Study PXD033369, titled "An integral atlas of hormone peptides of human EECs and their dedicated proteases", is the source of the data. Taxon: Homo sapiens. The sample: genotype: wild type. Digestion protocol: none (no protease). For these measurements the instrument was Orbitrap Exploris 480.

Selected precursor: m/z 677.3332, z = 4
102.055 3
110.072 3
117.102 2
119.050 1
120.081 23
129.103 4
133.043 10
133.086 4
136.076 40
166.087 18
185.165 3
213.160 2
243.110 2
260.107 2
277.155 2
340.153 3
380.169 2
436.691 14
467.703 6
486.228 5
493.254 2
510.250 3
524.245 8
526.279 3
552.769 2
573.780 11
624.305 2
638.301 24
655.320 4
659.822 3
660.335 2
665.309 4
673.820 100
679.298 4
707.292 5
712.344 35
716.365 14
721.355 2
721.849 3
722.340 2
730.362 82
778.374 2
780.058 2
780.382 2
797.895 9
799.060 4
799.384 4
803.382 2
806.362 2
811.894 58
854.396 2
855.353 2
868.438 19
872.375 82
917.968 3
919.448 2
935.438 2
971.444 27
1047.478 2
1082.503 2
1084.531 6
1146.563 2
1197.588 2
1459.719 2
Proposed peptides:
- NQHLC[Carbamidomethyl]GSHLVEALYLVC[Carbamidomethyl]GERGFF | high, 99%
Modifications: carbamidomethylation on C5 and carbamidomethylation on C17; Formula: C120H180N34O34S2; Calculated mass: 2705.2843 Da; Precursor error: +7.2 ppm; Share of listed intensity explained: 90%; Precursor neutral mass: 2705.304 Da; Order not fixed by the main ion series: N1-Q2, C5-H8, R20-G21
Marked peaks: imm E 102.055; imm H 110.072; imm F 120.081; imm C(cam) 133.043; imm Y 136.076; y1 166.087; internal-LV-CO 185.165; internal-LV 213.160; b2 243.110; internal-VC[Carbamidomethyl] 260.107; internal-LY 277.155; b3 380.169; y7++ 436.691; b8++ 467.703; y8++ 486.228; b4 493.254; b9++ 524.245; y4 526.279; b10++ 573.780; y10++ 624.305; b11++ 638.301; y5 655.320; b12-NH3++ 665.309; b12++ 673.820; y6 712.344; y12++ 716.365; b13-H2O++ 721.355; b13-NH3++ 721.849; b13++ 730.362; b14-NH3++ 803.382; b14++ 811.894; y7-NH3 855.353; b15++ 868.438; y7 872.375; b16++ 917.968; y8 971.444; b9 1047.478; b19-NH3++ 1082.503; y9 1084.531; b21++ 1197.588; b13 1459.719